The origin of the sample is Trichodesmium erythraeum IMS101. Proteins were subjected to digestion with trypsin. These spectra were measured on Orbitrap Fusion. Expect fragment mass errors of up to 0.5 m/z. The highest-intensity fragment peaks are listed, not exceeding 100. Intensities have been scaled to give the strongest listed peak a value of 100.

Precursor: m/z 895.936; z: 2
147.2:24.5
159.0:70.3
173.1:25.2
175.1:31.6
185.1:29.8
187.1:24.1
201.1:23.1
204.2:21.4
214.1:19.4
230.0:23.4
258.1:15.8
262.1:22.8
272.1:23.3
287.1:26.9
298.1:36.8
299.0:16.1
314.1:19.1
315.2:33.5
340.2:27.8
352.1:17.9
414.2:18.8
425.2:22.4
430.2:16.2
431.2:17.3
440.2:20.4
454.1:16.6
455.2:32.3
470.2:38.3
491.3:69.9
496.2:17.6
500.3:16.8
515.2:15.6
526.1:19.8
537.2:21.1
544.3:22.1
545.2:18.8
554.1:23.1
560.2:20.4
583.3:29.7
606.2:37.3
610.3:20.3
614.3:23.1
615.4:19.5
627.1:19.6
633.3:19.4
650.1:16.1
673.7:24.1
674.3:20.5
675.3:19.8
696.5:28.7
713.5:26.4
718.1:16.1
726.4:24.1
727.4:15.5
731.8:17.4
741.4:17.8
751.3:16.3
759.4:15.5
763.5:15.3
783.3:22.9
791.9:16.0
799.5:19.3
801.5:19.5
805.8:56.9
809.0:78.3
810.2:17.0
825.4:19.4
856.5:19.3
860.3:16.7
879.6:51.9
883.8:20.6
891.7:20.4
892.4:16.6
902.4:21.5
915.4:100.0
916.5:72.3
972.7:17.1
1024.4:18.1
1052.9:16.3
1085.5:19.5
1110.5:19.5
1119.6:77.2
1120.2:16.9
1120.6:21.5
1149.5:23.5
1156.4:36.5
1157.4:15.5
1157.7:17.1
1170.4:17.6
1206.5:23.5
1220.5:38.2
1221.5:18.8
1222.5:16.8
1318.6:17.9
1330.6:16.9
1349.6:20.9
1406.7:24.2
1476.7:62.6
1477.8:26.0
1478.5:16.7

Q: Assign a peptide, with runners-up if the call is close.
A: WQAGQTGFPLVDANMR (confidence 99%)

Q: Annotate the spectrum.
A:
ion	m/z
y8	915.4
y10	1119.6
y8 iso1	916.5
y4	491.3
y14	1476.7
y11	1220.5
y5	606.2
b2-NH3	298.1
b2	315.2
y1	175.1
a2	287.1
y14 iso1	1477.8
b5-NH3	554.1
b4-H2O	425.2
y10^2	560.2
y11 iso1	1221.5
y12-H2O	1330.6

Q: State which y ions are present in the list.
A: y1, y4, y5, y8, y10, y11 and y14.

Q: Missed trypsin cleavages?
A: Missed sites: 0.

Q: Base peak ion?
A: Ion: y8. m/z: 915.4. Corresponds to the last 8 residues (PLVDANMR), charge 1+.